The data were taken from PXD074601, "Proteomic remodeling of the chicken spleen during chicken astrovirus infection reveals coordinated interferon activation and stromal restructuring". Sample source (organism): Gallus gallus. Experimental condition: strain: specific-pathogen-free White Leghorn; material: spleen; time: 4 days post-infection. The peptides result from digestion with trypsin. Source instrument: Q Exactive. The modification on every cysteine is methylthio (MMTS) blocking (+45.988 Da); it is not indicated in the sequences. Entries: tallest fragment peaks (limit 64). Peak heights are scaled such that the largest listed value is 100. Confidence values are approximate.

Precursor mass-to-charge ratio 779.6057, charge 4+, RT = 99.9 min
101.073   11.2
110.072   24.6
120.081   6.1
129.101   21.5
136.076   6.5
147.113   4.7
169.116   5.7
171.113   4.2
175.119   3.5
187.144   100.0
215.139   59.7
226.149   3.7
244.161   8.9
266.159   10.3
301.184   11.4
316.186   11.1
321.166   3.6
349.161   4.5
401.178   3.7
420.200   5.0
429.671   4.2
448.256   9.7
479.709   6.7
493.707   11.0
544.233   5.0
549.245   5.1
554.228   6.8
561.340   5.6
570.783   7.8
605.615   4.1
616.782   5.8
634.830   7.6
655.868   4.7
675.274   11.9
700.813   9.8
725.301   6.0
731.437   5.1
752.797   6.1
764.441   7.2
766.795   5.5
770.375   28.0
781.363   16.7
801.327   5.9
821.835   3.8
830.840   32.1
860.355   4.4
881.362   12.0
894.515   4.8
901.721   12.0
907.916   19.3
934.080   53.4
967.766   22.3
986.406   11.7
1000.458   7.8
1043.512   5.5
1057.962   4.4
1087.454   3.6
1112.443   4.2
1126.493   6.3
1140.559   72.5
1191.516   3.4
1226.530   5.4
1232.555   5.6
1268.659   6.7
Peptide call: TLTPGGHAEHDGQPYCHKPCYGILFGPK (99%)
Modified residues: only the fixed ones
Molecular formula: C138H203N37O38S4
Backbone bonds with an ion: 18 of 27
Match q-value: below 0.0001
Source protein: Cysteine-rich protein 2 (CRIP2, A0A8V0YI95)
Location: 191-218
Organism: Gallus gallus
Observed mass: 3114.394 Da
Peak labels:
101.073   11.2 ?
110.072   24.6 imm. H
120.081   6.1 imm. F
129.101   21.5 y1-H2O
136.076   6.5 imm. Y
147.113   4.7 y1
169.116   5.7 ?
171.113   4.2 internal-GI
175.119   3.5 ?
187.144   100.0 a2
215.139   59.7 b2
226.149   3.7 ?
244.161   8.9 ?
266.159   10.3 internal-HK
301.184   11.4 y3
316.186   11.1 b3
321.166   3.6 ?
349.161   4.5 internal-PGGH
401.178   3.7 ?
420.200   5.0 internal-PGGHA
429.671   4.2 ?
448.256   9.7 y4
479.709   6.7 ?
493.707   11.0 ?
544.233   5.0 ?
549.245   5.1 internal-PGGHAE
554.228   6.8 ?
561.340   5.6 y5
570.783   7.8 y10(2+)
605.615   4.1 y15(3+)
616.782   5.8 ?
634.830   7.6 y11(2+)
655.868   4.7 ?
675.274   11.9 internal-PYCHK
700.813   9.8 y25(4+)
725.301   6.0 ?
731.437   5.1 y7
752.797   6.1 ?
764.441   7.2 ?
766.795   5.5 ?
770.375   28.0 ?
781.363   16.7 b15(2+)
801.327   5.9 ?
821.835   3.8 ?
830.840   32.1 ?
860.355   4.4 ?
881.362   12.0 ?
894.515   4.8 y8
901.721   12.0 y24(3+)
907.916   19.3 y15(2+)
934.080   53.4 y25(3+)
967.766   22.3 y26(3+)
986.406   11.7 ?
1000.458   7.8 y17(2+)
1043.512   5.5 y9
1057.962   4.4 y18(2+)
1087.454   3.6 ?
1112.443   4.2 ?
1126.493   6.3 y19(2+)
1140.559   72.5 y10
1191.516   3.4 ?
1226.530   5.4 y21(2+)
1232.555   5.6 ?
1268.659   6.7 y11